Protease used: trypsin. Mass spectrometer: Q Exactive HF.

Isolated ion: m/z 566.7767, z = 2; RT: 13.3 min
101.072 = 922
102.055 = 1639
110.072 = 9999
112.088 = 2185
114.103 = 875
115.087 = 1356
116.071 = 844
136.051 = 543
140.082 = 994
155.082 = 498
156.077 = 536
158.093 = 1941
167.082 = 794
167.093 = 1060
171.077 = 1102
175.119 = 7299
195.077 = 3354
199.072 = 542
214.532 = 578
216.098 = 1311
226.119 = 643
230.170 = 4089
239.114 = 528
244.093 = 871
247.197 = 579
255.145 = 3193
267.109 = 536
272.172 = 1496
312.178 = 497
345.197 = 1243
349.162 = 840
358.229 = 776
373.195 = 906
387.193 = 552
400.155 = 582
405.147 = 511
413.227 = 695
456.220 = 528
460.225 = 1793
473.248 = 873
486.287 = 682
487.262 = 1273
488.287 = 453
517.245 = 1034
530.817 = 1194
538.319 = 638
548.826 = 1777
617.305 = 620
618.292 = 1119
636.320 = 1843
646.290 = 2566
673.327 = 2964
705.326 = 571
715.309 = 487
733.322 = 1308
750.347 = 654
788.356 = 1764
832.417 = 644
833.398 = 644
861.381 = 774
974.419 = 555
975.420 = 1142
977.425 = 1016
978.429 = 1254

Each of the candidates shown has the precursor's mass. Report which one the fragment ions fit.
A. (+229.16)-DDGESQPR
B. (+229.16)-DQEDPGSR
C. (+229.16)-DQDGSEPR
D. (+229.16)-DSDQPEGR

A: (+229.16)-DDGESQPR. Matches (b and y ions) = 11 for A, 4 for B, 6 for C and 3 for D.

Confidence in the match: 0.99
Fragment annotation: y1 (175.119) | y2 (272.172) | y4 (487.262) | y6 (673.327) | y7 (788.356) | b1 (345.197) | b2 (460.225) | b3 (517.245) | b4 (646.290) | b5 (733.322) | b6 (861.381) | y1-NH3 (158.093) | y2-NH3 (255.145) | b5-H2O (715.309) | a4 (618.292) | a5 (705.326) | immonium Q (101.072) | immonium E (102.055) | immonium R-NH3 (112.088) | intact tag (230.170)